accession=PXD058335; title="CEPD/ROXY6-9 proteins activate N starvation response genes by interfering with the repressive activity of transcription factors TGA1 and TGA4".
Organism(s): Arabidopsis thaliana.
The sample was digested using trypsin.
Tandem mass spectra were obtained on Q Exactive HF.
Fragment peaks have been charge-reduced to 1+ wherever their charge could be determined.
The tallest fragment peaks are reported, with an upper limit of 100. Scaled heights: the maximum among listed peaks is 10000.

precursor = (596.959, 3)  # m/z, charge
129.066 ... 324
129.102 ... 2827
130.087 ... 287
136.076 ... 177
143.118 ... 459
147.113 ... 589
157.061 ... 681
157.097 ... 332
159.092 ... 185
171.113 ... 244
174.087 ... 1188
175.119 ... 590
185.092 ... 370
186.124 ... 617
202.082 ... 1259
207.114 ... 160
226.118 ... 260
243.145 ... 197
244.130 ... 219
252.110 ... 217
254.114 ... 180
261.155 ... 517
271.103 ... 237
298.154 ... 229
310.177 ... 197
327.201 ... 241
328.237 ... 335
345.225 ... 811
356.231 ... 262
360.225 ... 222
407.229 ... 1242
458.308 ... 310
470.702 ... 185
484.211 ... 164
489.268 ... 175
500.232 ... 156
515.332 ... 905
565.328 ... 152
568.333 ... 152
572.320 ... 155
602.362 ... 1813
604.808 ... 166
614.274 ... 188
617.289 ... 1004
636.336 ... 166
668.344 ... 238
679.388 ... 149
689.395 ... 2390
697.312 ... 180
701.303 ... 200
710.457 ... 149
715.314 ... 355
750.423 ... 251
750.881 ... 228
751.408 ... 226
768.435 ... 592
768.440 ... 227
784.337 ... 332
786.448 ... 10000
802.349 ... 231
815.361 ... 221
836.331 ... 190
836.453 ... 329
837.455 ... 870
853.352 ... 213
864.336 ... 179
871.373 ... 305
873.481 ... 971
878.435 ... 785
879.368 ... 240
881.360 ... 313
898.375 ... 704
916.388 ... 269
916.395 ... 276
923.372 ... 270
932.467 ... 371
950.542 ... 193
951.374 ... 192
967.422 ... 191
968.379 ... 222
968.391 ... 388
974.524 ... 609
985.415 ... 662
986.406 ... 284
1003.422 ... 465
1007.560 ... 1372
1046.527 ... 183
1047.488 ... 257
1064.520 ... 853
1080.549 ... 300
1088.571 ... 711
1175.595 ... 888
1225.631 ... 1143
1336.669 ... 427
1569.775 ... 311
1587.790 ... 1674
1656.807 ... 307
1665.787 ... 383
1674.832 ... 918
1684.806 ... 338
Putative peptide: NSSFQHNTSPSSGIGIR
Match confidence: secure
Formula: C74H117N25O27
Intensity explained: 56%
Bond coverage: 14 of 16
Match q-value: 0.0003
Order not fixed by the main ion series: F4-Q5, G15-I16
Annotation: 143.118 [GI-CO internal] | 157.097 [SP-CO internal] | 171.113 [GI internal] | 174.087 [a2] | 175.119 [y1] | 185.092 [SP internal] | 202.082 [b2] | 252.110 [HN internal] | 271.103 [b3-H2O] | 345.225 [y3] | 458.308 [y4] | 515.332 [y5] | 602.362 [y6] | 604.808 [y12-NH3++] | 668.344 [y13-H2O++] | 689.395 [y7] | 701.303 [b6] | 750.881 [y14++] | 768.435 [y8-H2O] | 786.448 [y8] | 873.481 [y9] | 898.375 [b8-H2O] | 916.388 [b8] | 974.524 [y10] | 985.415 [b9-H2O] | 986.406 [b9-NH3] | 1003.422 [b9] | 1088.571 [y11] | 1225.631 [y12] | 1336.669 [y13-NH3] | 1569.775 [y15-H2O] | 1587.790 [y15] | 1656.807 [y16-H2O] | 1674.832 [y16]